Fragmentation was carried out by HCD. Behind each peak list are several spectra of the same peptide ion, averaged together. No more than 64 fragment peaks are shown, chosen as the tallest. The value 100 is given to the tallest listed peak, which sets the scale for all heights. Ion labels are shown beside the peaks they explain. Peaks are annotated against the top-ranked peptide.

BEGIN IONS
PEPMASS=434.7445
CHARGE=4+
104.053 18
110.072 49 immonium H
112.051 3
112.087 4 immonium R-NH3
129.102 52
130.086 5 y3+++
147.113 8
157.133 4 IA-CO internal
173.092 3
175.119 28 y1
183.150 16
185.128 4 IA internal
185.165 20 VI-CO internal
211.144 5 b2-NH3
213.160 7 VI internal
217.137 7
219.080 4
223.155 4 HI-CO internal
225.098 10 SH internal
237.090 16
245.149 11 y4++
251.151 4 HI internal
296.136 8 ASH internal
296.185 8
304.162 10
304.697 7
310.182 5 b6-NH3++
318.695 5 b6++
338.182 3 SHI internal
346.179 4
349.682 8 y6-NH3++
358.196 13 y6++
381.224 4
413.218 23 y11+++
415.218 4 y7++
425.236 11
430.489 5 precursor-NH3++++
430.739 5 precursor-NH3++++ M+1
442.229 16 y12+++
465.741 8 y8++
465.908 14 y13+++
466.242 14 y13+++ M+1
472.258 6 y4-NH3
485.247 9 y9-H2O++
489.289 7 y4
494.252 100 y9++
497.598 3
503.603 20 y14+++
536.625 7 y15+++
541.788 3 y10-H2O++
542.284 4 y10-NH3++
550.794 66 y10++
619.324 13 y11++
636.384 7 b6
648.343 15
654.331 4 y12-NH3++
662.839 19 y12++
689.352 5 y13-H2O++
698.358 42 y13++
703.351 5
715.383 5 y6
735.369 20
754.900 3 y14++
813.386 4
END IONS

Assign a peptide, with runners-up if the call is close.
#1 KVIASHIGTNPETGRR (99%)

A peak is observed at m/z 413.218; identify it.
It is y11+++ at m/z 413.218: the last 11 residues (HIGTNPETGRR), charge 3+.

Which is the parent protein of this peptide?
Acetate CoA-transferase subunit alpha (atoD, P76458), residues 72 to 87.